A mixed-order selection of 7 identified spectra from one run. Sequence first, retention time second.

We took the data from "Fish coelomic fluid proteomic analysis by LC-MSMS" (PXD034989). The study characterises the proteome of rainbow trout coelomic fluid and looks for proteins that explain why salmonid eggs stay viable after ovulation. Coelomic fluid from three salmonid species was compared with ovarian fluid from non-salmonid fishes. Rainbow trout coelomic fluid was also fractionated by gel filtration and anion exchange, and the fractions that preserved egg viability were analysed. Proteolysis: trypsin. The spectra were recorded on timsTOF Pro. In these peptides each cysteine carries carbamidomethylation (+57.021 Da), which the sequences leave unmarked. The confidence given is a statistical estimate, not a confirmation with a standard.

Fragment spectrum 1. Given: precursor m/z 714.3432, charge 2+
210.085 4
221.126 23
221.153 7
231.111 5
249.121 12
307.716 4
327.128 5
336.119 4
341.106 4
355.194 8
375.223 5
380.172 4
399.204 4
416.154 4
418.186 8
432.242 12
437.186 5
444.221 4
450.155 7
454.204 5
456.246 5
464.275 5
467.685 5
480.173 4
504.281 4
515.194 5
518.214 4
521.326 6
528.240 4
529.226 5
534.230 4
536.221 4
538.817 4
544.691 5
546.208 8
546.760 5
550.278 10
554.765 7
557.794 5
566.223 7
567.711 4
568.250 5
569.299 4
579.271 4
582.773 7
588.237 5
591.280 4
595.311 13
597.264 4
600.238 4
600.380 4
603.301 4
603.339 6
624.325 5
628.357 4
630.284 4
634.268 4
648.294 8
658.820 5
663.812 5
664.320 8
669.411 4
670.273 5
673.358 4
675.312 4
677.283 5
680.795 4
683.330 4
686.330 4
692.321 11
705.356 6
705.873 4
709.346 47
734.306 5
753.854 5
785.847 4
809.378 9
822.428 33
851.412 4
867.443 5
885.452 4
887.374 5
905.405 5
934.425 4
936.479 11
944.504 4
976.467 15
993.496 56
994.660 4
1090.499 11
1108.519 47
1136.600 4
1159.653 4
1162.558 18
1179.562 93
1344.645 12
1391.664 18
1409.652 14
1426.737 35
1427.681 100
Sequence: TFADGNLNYGDLK (0.99)
Annotation:
m/z 1427.681: prec
m/z 1179.562: y(11)
m/z 993.496: y(9)
m/z 709.346: y(6)
m/z 1108.519: y(10)
m/z 822.428: y(7)
m/z 221.126: a(2)
m/z 976.467: y(9)-NH3
m/z 595.311: y(5)
m/z 249.121: b(2)
m/z 432.242: y(4)
m/z 936.479: y(8)
m/z 692.321: y(6)-NH3
m/z 1090.499: y(10)-H2O
m/z 554.765: y(10)(2+)
m/z 663.812: y(12)(2+)
m/z 588.237: b(6)-H2O
m/z 375.223: y(3)
m/z 231.111: b(2)-H2O
m/z 336.119: internal YGD
RT: 54.1 min

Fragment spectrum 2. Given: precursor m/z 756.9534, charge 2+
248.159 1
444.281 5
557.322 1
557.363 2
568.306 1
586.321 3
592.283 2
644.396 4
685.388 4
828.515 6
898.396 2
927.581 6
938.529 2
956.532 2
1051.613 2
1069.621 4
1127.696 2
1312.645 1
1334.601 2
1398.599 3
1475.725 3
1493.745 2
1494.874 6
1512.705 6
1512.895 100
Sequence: KEQSLVALSLPVTK (0.99)
Annotation:
m/z 1512.895: prec
m/z 927.581: y(9)
m/z 828.515: y(8)
m/z 444.281: y(4)
m/z 685.388: b(6)
m/z 644.396: y(6)
m/z 1069.621: b(10)
m/z 586.321: b(5)
m/z 938.529: b(9)-H2O
m/z 956.532: b(9)
m/z 1127.696: y(11)
m/z 557.363: y(5)
m/z 1051.613: b(10)-H2O
m/z 248.159: y(2)
m/z 568.306: b(5)-H2O
RT: 58.7 min

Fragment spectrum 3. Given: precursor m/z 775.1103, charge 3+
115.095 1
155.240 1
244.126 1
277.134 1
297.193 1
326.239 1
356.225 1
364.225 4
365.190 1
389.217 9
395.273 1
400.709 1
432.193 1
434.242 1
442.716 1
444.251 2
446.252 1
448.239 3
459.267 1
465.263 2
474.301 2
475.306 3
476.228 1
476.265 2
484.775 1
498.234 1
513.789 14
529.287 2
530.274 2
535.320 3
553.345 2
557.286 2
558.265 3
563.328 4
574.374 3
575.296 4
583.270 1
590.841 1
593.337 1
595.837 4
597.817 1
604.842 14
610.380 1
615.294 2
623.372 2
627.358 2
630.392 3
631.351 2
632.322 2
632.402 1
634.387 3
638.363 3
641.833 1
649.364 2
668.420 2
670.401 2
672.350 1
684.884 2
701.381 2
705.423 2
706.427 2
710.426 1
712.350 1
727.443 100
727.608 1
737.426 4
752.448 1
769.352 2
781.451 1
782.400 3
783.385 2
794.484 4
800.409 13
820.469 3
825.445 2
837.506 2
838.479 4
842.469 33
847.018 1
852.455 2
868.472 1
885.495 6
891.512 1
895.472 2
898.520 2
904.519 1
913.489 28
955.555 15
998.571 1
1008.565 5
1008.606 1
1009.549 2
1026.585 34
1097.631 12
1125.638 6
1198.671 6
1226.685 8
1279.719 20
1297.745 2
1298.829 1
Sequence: QFLWGPALLVTAALDPGVTVVR (0.99)
Annotation:
m/z 727.443: y(7)
m/z 1026.585: b(9)
m/z 842.469: y(8)
m/z 913.489: b(8)
m/z 1279.719: b(12)-H2O
m/z 955.555: y(9)
m/z 800.409: b(7)
m/z 1097.631: y(11)
m/z 389.217: b(3)
m/z 1226.685: b(11)
m/z 1198.671: y(12)
m/z 1125.638: b(10)
m/z 885.495: a(8)
m/z 1008.565: b(9)-H2O
m/z 364.225: y(7)(2+)
m/z 575.296: b(4)
m/z 558.265: b(4)-NH3
m/z 630.392: y(6)
m/z 782.400: b(7)-H2O
m/z 1009.549: b(9)-NH3
m/z 632.322: b(5)
m/z 1297.745: b(12)
m/z 783.385: b(7)-NH3
m/z 615.294: b(5)-NH3
m/z 474.301: y(4)
m/z 557.286: b(4)-H2O
m/z 837.506: y(17)-H2O(2+)
m/z 825.445: y(8)-NH3
m/z 895.472: b(8)-H2O
m/z 590.841: y(12)-H2O(2+)
m/z 710.426: y(7)-NH3
m/z 712.350: b(6)-NH3
m/z 356.225: y(3)-NH3
RT: 101.3 min

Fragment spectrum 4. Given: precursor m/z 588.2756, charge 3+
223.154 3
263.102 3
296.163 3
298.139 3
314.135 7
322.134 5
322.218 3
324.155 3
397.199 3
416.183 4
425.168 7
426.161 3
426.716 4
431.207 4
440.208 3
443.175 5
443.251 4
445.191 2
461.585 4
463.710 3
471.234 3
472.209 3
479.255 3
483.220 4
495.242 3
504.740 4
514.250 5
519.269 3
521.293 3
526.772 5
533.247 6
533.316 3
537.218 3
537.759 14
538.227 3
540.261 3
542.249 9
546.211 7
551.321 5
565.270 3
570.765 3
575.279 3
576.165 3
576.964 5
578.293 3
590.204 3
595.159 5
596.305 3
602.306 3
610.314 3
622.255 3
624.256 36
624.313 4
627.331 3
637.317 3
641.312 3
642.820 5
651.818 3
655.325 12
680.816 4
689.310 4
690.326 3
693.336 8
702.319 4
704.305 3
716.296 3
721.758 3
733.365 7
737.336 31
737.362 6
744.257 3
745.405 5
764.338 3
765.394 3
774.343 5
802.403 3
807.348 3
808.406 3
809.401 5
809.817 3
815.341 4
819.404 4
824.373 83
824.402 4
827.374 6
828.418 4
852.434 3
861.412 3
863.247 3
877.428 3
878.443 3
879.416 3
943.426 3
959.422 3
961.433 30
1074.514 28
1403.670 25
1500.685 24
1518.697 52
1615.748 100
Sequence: FPDTEVLHSLSCMAR (0.99)
Annotation:
m/z 1615.748: y(14)
m/z 824.373: y(7)
m/z 1518.697: y(13)
m/z 624.256: y(5)
m/z 737.336: y(6)
m/z 961.433: y(8)
m/z 1074.514: y(9)
m/z 1403.670: y(12)
m/z 1500.685: y(13)-H2O
m/z 537.759: y(9)(2+)
m/z 655.325: internal PDTEVL
m/z 693.336: y(12)-H2O(2+)
m/z 314.135: internal PDT
m/z 443.175: internal PDTE
m/z 689.310: b(6)
m/z 443.251: internal TEVL
m/z 504.740: b(9)-H2O(2+)
m/z 472.209: y(8)-H2O(2+)
m/z 651.818: y(11)(2+)
m/z 807.348: y(7)-NH3
m/z 578.293: y(10)-H2O(2+)
m/z 802.403: b(7)
m/z 537.218: y(4)
m/z 943.426: y(8)-H2O
m/z 445.191: internal DTEV
RT: 70.8 min

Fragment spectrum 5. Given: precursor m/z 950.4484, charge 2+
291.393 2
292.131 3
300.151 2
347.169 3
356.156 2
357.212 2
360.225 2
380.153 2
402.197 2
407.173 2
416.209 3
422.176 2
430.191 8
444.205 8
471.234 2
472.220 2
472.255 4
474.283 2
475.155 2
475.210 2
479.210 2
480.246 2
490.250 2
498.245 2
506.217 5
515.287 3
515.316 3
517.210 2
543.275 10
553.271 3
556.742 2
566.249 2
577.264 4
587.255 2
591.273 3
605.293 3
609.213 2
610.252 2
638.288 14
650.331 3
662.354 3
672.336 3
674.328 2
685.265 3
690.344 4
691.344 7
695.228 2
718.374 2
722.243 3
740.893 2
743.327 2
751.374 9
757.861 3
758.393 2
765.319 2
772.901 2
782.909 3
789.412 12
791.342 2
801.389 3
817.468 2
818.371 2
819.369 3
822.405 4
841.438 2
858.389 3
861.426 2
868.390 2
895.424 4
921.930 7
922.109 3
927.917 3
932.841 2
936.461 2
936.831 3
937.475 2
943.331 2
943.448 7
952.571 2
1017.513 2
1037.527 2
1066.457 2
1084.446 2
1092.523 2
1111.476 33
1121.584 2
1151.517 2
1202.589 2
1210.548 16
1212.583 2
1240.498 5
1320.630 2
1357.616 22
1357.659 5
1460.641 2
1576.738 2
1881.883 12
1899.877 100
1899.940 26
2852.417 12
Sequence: LADSGVFVCEAINEYGR (0.99)
Annotation:
m/z 1899.877: prec
m/z 1111.476: y(9)
m/z 1357.616: y(11)
m/z 1210.548: y(10)
m/z 638.288: y(5)
m/z 789.412: b(8)
m/z 543.275: b(6)
m/z 751.374: y(6)
m/z 444.205: b(5)
m/z 690.344: b(7)
m/z 822.405: y(7)
m/z 858.389: y(15)(2+)
m/z 672.336: b(7)-H2O
m/z 407.173: internal FVC
m/z 300.151: b(3)
RT: 72.7 min

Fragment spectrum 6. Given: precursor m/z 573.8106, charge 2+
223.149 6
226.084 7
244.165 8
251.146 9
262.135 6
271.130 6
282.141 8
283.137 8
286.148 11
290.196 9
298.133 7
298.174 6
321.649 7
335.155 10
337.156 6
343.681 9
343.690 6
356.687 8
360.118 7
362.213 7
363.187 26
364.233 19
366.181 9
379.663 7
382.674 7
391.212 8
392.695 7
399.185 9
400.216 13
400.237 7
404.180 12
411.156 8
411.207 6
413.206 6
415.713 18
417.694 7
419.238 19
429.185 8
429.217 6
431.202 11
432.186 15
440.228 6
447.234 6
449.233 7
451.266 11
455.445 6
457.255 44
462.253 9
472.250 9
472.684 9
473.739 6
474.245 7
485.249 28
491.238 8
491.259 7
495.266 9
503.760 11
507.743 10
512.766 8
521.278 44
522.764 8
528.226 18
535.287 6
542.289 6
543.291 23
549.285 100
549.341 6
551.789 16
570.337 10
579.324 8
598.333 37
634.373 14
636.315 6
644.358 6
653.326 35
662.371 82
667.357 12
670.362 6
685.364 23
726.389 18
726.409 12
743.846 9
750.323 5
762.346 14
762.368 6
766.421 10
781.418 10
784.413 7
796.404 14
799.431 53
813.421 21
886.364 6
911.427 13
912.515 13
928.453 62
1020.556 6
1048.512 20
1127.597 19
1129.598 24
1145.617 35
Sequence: SFLHISVTDK (0.99)
Annotation:
m/z 549.285: y(5)
m/z 662.371: y(6)
m/z 799.431: y(7)
m/z 457.255: a(4)
m/z 598.333: b(5)
m/z 485.249: b(4)
m/z 363.187: y(3)
m/z 685.364: b(6)
m/z 364.233: internal LHI
m/z 400.216: y(7)(2+)
m/z 912.515: y(8)
m/z 667.357: b(6)-H2O
m/z 451.266: internal LHIS
m/z 570.337: a(5)
m/z 766.421: b(7)-H2O
m/z 781.418: y(7)-H2O
m/z 462.253: y(4)
m/z 391.212: y(7)-H2O(2+)
m/z 262.135: y(2)
m/z 644.358: y(6)-H2O
RT: 42.8 min

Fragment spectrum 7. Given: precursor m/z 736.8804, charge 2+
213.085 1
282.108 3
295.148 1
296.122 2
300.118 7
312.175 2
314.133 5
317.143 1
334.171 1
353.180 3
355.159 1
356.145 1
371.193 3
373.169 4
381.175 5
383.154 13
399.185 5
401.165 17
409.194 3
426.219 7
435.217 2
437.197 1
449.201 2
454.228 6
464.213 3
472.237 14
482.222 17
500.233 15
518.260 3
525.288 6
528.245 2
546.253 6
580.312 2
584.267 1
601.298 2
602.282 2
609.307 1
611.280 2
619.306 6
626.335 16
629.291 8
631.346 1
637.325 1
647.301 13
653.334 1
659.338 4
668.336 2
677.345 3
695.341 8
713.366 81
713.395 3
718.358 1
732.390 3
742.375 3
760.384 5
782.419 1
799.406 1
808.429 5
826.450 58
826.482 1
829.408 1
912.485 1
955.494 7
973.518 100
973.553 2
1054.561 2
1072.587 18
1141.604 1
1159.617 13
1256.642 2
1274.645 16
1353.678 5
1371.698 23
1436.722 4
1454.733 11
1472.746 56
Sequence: TPDSVFISTVNHR (0.99)
Annotation:
m/z 973.518: y(8)
m/z 713.366: y(6)
m/z 826.450: y(7)
m/z 1472.746: prec
m/z 1371.698: y(12)
m/z 1072.587: y(9)
m/z 401.165: b(4)
m/z 482.222: b(5)-H2O
m/z 1274.645: y(11)
m/z 626.335: y(5)
m/z 500.233: b(5)
m/z 472.237: a(5)
m/z 383.154: b(4)-H2O
m/z 647.301: b(6)
m/z 1159.617: y(10)
m/z 629.291: b(6)-H2O
m/z 300.118: internal PDS
m/z 426.219: y(3)
m/z 546.253: internal PDSVF
m/z 525.288: y(4)
m/z 619.306: a(6)
m/z 399.185: internal PDSV
m/z 760.384: b(7)
m/z 314.133: b(3)
m/z 1353.678: y(12)-H2O
m/z 373.169: a(4)
m/z 659.338: internal PDSVFI
m/z 409.194: y(3)-NH3
m/z 732.390: a(7)
m/z 742.375: b(7)-H2O
m/z 282.108: internal PDS-H2O
m/z 677.345: y(12)-H2O(2+)
m/z 580.312: y(10)(2+)
m/z 296.122: b(3)-H2O
m/z 449.201: internal DSVF
m/z 1256.642: y(11)-H2O
m/z 312.175: y(2)
m/z 213.085: internal PD
m/z 829.408: b(8)-H2O
m/z 609.307: y(5)-NH3
m/z 1141.604: y(10)-H2O
m/z 295.148: y(2)-NH3
RT: 40.9 min